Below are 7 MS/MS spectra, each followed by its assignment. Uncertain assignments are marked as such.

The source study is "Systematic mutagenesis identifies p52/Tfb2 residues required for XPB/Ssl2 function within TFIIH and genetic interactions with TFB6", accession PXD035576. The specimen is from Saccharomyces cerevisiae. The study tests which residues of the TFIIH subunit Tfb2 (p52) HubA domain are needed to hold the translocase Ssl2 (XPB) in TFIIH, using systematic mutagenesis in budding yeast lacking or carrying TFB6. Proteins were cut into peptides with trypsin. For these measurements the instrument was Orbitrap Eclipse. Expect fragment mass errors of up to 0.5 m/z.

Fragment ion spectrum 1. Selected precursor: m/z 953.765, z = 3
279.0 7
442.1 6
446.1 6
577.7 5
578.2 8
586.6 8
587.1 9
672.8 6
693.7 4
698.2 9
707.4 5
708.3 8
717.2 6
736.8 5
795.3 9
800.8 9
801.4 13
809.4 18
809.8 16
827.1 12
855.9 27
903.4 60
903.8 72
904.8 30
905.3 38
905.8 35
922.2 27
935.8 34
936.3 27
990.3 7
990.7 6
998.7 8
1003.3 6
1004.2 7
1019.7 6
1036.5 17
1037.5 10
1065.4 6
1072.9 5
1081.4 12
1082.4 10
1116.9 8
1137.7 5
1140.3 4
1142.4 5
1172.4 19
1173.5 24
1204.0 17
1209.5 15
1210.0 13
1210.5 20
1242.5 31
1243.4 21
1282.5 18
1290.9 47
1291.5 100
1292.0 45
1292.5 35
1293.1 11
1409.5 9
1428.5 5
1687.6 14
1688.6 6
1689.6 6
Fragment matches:
| m/z | ion |
|---|---|
| 922.2 | y17 2+ |
| 587.1 | b6 |
| 1242.5 | b12 |
| 707.4 | b14 2+ +NG |
| 936.3 | b18 2+ |
| 1428.5 | y13-NH3 |
| 442.1 | b5-NH3 |
| 1243.4 | b12 M+1 |
Call: NGSSLQNADKINNGNDNDNDNDVVPSK isolated at M+1 [0.50]

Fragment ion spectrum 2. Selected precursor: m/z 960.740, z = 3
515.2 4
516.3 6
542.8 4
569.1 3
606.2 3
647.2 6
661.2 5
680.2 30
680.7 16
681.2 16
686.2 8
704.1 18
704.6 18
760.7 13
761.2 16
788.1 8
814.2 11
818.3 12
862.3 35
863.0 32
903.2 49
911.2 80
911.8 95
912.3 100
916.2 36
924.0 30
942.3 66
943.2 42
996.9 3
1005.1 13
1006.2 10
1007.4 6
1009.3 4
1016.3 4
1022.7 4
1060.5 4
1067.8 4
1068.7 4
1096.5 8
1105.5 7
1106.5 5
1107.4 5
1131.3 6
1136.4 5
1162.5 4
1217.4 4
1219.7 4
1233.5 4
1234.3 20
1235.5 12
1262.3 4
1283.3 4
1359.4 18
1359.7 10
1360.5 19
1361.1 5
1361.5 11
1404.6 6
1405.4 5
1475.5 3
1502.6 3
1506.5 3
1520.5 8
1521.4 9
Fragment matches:
| m/z | ion |
|---|---|
| 814.2 | y7 |
| 1016.3 | y9 +DS |
| 1262.3 | y11 +MD |
| 1359.4 | y12 +P |
| 680.2 | y12 2+ |
| 704.6 | b13 2+ |
| 1520.5 | b14 +I |
| 761.2 | b14 2+ |
| 686.2 | b6-H2O |
| 1521.4 | b14 M+1 |
Call: ESVHNHSDGDDVDIPMDDSPVNEEAR isolated at M+1 [0.90]
Formula: C115H175N35O50S | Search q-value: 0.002 | Stretches of unproven order: E1-D13, M16-D17, D18-S19, P20-R26

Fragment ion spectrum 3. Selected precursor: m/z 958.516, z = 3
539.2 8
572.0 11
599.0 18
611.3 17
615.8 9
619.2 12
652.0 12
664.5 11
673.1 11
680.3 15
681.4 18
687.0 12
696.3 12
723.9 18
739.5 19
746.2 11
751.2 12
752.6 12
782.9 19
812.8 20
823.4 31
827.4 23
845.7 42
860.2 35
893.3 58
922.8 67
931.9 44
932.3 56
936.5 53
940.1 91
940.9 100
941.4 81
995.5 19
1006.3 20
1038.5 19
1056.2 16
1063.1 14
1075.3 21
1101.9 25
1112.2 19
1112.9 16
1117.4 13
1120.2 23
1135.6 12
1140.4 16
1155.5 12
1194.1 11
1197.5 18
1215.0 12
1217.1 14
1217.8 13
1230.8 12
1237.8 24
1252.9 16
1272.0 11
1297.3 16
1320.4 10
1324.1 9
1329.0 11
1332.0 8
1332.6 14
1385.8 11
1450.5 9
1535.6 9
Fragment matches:
| m/z | ion |
|---|---|
| 1237.8 | b12 |
| 860.2 | b17 2+ |
| 1056.2 | b20 2+ +YDI |
| 1320.4 | b25 2+ |
| 1135.6 | y10-H2O |
| 681.4 | b6-NH3 |
Call: ELKILTNLTGGPNVVGLYDIVQDADSK isolated at M+1 [0.35]; else NIVIYNYATVALDGLLEFIAYDAIAK [0.20]
Another sequence also explains some of the peaks.

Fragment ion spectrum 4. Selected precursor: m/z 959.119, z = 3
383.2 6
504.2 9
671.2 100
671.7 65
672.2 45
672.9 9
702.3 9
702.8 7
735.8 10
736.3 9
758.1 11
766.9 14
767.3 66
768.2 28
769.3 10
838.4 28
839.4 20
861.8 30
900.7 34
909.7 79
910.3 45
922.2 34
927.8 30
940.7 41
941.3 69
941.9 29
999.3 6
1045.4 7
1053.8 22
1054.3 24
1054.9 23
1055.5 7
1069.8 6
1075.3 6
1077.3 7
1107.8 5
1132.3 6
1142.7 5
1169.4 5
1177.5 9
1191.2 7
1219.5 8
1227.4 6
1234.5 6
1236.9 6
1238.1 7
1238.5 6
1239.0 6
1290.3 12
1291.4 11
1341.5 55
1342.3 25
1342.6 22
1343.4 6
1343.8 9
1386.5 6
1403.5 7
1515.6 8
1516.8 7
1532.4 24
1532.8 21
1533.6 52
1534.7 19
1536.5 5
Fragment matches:
| m/z | ion |
|---|---|
| 767.3 | y7 |
| 838.4 | y8 +A |
| 1341.5 | y12 |
| 671.2 | y12 2+ |
| 735.8 | y13 2+ +E |
| 900.7 | y16 2+ +SEL |
| 1236.9 | y23 2+ |
| 1290.3 | b13 |
| 1403.5 | b14 +L |
| 702.3 | b14 2+ |
| 1532.4 | b15 +E |
| 766.9 | b15 2+ |
| 1054.3 | b20 2+ |
| 1219.5 | b23 2+ +PFS |
| 1227.4 | y11-NH3 |
| 383.2 | b4-H2O |
| 1386.5 | b14-NH3 |
| 1515.6 | b15-NH3 |
| 758.1 | b15-H2O 2+ |
| 768.2 | y7 M+1 |
| 1291.4 | b13 M+1 |
| 1342.3 | y12 M+1 |
Call: LVSTPSSNSNSSELEPDYQAPFSTSTK isolated at M+2 [0.90]
Formula: C122H189N31O49 | Stretches of unproven order: L1-T4, P5-S11, S12-E13, P16-Q19, P21-S23, T24-K27

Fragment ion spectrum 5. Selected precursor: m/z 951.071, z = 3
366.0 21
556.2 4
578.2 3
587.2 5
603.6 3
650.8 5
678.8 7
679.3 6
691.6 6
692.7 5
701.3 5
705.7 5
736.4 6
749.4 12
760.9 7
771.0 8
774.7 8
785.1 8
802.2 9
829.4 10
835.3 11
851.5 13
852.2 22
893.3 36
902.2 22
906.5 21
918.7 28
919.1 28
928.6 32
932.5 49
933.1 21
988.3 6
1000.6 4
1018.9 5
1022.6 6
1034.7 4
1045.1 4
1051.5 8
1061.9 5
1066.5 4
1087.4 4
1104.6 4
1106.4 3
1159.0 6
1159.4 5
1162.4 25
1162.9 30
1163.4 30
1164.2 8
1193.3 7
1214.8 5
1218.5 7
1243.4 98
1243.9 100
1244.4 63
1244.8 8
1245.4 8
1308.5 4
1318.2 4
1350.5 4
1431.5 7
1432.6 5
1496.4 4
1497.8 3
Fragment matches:
| m/z | ion |
|---|---|
| 1243.9 | y11 |
| 829.4 | y15 2+ |
| 1193.3 | b10 |
| 1308.5 | b11 +D |
| 902.2 | b24 3+ or y8-H2O |
Call: MDIDEEEMLSDIDAHDANN(deam)DVDSKK isolated at M+1 [0.15]; else MDIDEEEMLSDIDAHDANNDVDSKK isolated at M+2 [0.05]; else MDIDEEEMLSDIDAHDAN(deam)NDVDSKK isolated at M+1 [0.05]
The extra dalton could be deamidation or an isotope peak.

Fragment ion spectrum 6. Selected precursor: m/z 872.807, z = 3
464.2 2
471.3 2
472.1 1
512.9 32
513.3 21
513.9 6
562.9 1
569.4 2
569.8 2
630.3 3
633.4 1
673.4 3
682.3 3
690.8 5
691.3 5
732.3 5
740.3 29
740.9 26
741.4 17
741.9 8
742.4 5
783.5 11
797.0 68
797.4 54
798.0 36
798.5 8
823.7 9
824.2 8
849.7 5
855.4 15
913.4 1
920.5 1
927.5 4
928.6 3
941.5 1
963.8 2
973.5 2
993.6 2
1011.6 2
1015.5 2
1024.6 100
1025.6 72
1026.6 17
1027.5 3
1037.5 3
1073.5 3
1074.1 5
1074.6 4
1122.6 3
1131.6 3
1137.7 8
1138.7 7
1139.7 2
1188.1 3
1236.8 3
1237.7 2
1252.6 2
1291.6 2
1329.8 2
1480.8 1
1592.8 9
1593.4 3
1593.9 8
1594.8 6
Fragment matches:
| m/z | ion |
|---|---|
| 630.3 | y5 |
| 927.5 | y8 +PTV |
| 1024.6 | y9 +P |
| 512.9 | y9 2+ |
| 1137.7 | y10 +L |
| 1236.8 | y11 +V |
| 1073.5 | y19 2+ |
| 471.3 | b4 |
| 682.3 | b6 +PN |
| 913.4 | b8 +CK |
| 1252.6 | b11 +EPL |
| 690.8 | b12 2+ +Q |
| 740.3 | b13 2+ +V |
| 1592.8 | b14 +L |
| 797.0 | b14 2+ |
| 1025.6 | y9 M+1 |
| 1138.7 | y10 M+1 |
| 1237.7 | y11 M+1 |
Call: LELDPNCKEPLQVLPPTVVDQIR [0.99]
Formula: C116H194N30O36S | Stretches of unproven order: L1-D4, P5-N6, C7-K8, E9-L11, P16-V18, V19-R23

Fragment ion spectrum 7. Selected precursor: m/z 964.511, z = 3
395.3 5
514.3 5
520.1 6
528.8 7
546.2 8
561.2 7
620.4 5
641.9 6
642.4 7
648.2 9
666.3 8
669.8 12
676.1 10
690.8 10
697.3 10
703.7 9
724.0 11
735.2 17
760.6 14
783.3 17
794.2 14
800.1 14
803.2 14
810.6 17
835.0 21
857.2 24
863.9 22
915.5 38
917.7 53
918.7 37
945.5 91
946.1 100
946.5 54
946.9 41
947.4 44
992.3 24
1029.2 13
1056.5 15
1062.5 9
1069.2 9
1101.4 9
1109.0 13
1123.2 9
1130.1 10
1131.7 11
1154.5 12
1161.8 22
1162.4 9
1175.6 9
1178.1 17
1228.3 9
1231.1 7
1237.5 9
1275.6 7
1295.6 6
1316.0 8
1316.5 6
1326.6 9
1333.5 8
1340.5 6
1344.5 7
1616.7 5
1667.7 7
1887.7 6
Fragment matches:
| m/z | ion |
|---|---|
| 620.4 | y6 |
| 735.2 | y7 +D |
| 1062.5 | y10 +LDV |
| 946.1 | y17 2+ |
| 1231.1 | y23 2+ |
| 1340.5 | b13 |
| 1616.7 | b15 +EF |
| 1029.2 | b19 2+ |
| 1130.1 | y21-H2O 2+ |
| 783.3 | b8-NH3 |
| 800.1 | b8 or b15-H2O 2+ |
Call: APFNALADVTQLVEFIVLDVDSTGISR isolated at M+1 [0.70]